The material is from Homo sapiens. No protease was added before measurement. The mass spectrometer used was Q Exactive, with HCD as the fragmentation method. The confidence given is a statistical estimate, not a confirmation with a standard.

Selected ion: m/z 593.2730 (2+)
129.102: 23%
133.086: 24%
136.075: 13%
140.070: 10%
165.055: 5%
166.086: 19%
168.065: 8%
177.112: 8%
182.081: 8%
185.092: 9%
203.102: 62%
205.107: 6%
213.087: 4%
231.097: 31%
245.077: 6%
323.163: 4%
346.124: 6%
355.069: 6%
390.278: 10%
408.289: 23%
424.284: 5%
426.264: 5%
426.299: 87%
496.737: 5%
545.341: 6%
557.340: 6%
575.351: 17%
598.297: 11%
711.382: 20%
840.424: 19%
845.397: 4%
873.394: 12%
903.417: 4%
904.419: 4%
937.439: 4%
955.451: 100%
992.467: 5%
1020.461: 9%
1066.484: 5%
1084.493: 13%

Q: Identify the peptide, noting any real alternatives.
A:
* TEDELREFF (confidence 99%)

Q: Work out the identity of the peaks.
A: 166.086 (y1), 598.297 (y4), 711.382 (y5), 840.424 (y6), 955.451 (y7), 1084.493 (y8), 231.097 (b2), 346.124 (b3), 873.394 (b7), 1020.461 (b8), 937.439 (y7-H2O), 1066.484 (y8-H2O), 213.087 (b2-H2O), 203.102 (a2), 845.397 (a7), 992.467 (a8), 245.077 (ED internal)

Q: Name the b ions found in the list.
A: b2, b3, b7 and b8.

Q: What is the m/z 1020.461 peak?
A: The peak at m/z 1020.461 is the ion b8, which here means the first 8 residues (TEDELREF), charge 1+.

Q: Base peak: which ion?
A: It is y7 at m/z 955.451: the last 7 residues (DELREFF), charge 1+.

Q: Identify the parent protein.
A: TAR DNA-binding protein 43 (TARDBP, Q13148), residues 203 to 211.